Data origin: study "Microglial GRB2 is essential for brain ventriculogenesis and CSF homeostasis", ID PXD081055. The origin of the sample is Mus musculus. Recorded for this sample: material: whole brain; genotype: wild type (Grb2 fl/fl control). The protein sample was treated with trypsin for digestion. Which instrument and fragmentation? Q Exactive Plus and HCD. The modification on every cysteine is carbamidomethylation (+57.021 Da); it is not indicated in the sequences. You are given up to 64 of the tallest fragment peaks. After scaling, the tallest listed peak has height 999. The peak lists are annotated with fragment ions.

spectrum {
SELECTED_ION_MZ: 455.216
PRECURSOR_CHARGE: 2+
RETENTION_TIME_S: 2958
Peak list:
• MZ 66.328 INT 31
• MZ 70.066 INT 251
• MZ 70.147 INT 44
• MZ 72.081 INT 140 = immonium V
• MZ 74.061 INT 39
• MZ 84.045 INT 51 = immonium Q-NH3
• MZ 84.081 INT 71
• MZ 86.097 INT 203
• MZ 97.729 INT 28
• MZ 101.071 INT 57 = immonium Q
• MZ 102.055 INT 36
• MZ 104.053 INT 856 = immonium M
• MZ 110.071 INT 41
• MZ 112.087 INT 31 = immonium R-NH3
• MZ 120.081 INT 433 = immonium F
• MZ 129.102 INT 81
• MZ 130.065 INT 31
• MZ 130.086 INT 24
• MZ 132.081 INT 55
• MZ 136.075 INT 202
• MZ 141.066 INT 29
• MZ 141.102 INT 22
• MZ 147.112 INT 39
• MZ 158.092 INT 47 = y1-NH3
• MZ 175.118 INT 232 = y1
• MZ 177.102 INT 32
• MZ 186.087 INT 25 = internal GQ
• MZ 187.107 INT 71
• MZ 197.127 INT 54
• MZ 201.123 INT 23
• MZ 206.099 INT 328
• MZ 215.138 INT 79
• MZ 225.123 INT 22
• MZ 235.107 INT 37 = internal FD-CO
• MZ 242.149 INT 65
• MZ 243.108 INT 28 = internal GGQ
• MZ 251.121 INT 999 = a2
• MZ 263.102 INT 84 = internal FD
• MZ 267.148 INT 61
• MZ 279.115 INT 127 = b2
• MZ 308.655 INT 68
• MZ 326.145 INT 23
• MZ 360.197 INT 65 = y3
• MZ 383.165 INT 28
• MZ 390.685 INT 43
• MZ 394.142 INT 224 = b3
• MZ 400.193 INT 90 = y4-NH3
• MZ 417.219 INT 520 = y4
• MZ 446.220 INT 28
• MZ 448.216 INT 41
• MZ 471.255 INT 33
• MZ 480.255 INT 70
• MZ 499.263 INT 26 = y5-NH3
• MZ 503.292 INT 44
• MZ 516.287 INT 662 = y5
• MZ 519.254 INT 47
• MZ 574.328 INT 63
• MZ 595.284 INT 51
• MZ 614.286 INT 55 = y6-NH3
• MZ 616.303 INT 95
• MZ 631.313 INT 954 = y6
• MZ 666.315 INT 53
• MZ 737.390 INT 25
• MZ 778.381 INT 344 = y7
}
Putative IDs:
1. MFDVGGQR (firm)
Calculated monoisotopic mass: 908.4174 Da | Matched intensity: 69% | Bond coverage: 6 of 7 | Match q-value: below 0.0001 | Observed mass: 908.417 Da | Stretches of unproven order: G6-Q7